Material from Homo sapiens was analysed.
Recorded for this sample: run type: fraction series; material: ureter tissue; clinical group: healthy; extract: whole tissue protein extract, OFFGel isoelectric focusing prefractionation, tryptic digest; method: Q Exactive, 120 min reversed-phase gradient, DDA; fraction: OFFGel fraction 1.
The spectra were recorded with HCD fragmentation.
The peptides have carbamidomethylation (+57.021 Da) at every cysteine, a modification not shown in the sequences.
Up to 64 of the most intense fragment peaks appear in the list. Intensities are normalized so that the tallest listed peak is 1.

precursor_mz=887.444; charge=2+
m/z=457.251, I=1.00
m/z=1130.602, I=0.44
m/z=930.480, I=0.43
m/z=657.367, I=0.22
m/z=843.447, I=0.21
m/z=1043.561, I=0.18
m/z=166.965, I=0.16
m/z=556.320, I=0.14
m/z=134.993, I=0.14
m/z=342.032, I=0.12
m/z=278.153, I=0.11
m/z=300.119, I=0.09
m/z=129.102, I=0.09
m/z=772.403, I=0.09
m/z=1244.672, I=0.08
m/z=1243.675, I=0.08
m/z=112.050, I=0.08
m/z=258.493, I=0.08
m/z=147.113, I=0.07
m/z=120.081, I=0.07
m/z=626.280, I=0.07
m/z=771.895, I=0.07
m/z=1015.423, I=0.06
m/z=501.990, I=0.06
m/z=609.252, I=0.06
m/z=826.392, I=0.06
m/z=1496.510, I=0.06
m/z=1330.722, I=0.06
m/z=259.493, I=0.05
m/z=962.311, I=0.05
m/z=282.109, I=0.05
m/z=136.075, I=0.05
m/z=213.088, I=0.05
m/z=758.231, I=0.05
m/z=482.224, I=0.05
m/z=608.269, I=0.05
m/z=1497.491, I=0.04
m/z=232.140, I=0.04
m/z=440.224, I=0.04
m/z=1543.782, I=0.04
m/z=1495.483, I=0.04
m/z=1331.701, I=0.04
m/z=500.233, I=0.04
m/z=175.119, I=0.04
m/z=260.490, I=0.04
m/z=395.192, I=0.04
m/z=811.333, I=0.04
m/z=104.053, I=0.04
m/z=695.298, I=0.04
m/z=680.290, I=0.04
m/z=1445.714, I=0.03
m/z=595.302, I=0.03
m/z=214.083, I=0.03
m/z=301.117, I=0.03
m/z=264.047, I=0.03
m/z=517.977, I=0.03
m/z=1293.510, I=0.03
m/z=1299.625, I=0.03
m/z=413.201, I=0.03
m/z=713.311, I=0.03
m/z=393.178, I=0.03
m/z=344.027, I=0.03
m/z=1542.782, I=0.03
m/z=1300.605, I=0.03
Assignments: y4 457.25, y10 1130.60, y8 930.48, y6 657.37, y7 843.45, y9 1043.56, y5 556.32, internal SPD 300.12, y14++ 13C 772.40, y11 13C 1244.67, y11 1243.68, b7-H2O 626.28, y14++ 771.90, b9-H2O 826.39, y12 1330.72, internal SPD-H2O 282.11, internal PD 213.09, y2 232.14, y4-NH3 440.22, y14 13C 1543.78, internal PDSLS 500.23, y1 175.12, b3-H2O 214.08, b13-H2O 1299.63, internal PDSL 413.20, b8-H2O 713.31, y14 1542.78
Top candidate: GSSPDSLSLSWTVPQGR
How sure: confident
Competing matches: none
PTMs: none
Molecular formula: C76H120N22O27
Bond coverage: 12 of 16
Source protein: Tenascin-X (TNXB, P22105)
Taxon: Homo sapiens
Order not shown by the fragments: G1-S3, P4-D5, P14-Q15